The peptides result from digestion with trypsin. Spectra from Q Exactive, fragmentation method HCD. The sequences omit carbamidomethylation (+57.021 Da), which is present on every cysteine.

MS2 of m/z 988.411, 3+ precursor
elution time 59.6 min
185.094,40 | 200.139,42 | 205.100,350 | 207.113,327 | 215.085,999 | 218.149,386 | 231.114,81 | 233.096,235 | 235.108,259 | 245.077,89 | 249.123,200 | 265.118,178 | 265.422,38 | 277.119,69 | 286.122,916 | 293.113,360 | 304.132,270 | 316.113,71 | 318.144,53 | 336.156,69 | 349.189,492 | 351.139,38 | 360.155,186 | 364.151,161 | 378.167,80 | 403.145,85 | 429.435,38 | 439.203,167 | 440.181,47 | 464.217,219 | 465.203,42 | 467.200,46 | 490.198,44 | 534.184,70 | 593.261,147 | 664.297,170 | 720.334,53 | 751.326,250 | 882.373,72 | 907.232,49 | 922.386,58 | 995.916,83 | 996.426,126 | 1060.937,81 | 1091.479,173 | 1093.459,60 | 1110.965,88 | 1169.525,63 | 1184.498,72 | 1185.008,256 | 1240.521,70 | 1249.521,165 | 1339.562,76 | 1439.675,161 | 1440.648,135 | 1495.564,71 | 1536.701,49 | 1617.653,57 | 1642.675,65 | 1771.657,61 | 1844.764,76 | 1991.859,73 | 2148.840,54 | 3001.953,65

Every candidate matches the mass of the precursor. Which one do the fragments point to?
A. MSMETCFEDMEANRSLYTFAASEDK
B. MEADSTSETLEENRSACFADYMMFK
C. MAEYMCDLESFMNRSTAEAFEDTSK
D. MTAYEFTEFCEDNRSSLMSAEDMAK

MTAYEFTEFCEDNRSSLMSAEDMAK, listed as D. Matching b and y ions: 0 for A, 1 for B, 2 for C and 17 for D.

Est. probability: 99%
What each peak is: 215.09 is b2-H2O | 286.12 is b3-H2O | 349.19 is y3 | 218.15 is y2 | 293.11 is int. YE | 205.10 is a2 | 207.11 is int. AY-CO | 304.13 is b3 | 235.11 is int. AY | 751.33 is y7 | 233.10 is b2 | 464.22 is y4 | 249.12 is int. FT | 360.16 is int. EFT-H2O | 265.12 is int. YE-CO | 664.30 is y6 | 439.20 is a4 | 364.15 is int. AYE | 1439.68 is y13 | 593.26 is y5 | 996.43 is y17++ isotope | 245.08 is int. ED | 1110.97 is y19++ | 403.15 is int. SAED | 995.92 is y17++ | 231.11 is int. FT-H2O | 378.17 is int. EFT | 1184.50 is y20++ | 882.37 is y8 | 316.11 is int. AED | 336.16 is int. TAY | 277.12 is int. EF | 1169.53 is y11 | 922.39 is y16++ | 720.33 is y13++ | 318.14 is int. TAY-H2O | 440.18 is int. YEF | 467.20 is b4 | 200.14 is y2-H2O